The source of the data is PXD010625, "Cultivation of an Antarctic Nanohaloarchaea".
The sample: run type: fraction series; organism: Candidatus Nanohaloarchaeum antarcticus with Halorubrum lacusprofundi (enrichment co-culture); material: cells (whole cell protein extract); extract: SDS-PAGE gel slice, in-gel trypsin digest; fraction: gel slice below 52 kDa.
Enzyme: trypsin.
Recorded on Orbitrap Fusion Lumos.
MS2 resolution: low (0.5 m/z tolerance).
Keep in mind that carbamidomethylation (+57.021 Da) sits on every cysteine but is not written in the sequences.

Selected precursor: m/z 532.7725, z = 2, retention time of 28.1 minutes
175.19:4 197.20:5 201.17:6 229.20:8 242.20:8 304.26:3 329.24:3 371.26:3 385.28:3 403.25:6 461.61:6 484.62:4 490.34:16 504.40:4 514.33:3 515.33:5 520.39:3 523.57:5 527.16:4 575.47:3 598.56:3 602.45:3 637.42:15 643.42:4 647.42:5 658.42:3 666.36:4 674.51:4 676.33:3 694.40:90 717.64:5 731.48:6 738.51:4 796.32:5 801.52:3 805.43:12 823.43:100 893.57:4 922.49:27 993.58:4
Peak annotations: 175.19 [y1 +R], 304.26 [y2 +E], 403.25 [y3 +V], 490.34 [y4 +S], 637.42 [y5 +F], 694.40 [y6 +G], 823.43 [y7 +E], 922.49 [y8 +V], 993.58 [y9 +A], 242.20 [b3 +AAV], 371.26 [b4 +E], 575.47 [b6 +GF], 385.28 [y3-H2O], 676.33 [y6-H2O], 805.43 [y7-H2O]
Best hit: AAVEGFSVER, 99%
Formula: C46H73N13O16
Precursor error: +0.6 ppm
Intensity explained: 73%